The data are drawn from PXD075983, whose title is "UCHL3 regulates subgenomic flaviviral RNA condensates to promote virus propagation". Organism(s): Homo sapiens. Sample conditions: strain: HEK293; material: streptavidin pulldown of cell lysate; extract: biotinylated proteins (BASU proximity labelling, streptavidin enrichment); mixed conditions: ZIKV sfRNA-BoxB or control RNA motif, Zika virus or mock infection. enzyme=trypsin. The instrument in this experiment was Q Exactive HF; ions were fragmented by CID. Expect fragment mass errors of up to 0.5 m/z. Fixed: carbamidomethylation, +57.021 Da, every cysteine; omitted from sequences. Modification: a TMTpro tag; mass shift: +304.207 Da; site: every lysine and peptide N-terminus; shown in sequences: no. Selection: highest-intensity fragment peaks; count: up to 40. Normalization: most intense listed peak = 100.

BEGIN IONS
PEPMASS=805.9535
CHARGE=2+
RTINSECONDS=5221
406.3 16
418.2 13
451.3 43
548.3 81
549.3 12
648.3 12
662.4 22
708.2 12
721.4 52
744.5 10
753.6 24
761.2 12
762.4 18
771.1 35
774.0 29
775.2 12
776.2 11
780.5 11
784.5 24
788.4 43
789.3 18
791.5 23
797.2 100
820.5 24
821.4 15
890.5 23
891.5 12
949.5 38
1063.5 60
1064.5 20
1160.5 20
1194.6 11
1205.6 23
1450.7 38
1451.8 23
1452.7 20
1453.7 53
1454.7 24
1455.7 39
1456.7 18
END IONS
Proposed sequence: TWEVENPK
Confidence: near certain
Modified residues: only the fixed ones
Monoisotopic mass: 1609.8961 Da
Cleavages seen: 6 of 7
Species: Homo sapiens
Measured neutral mass: 1609.892 Da
Order taken from the database: W2-E3
Peak assignments: precursor-H2O++ 797.2 | y2 548.3 | b6 1063.5 | b3 721.4 | y1 451.3 | b5 949.5 | b4 820.5 | y7 1205.6 | y5 890.5 | y4 791.5 | y3 662.4 | b7 1160.5 | b6 M+1 1064.5 | b1 406.3 | b4 M+1 821.4 | y2 M+1 549.3 | y5 M+1 891.5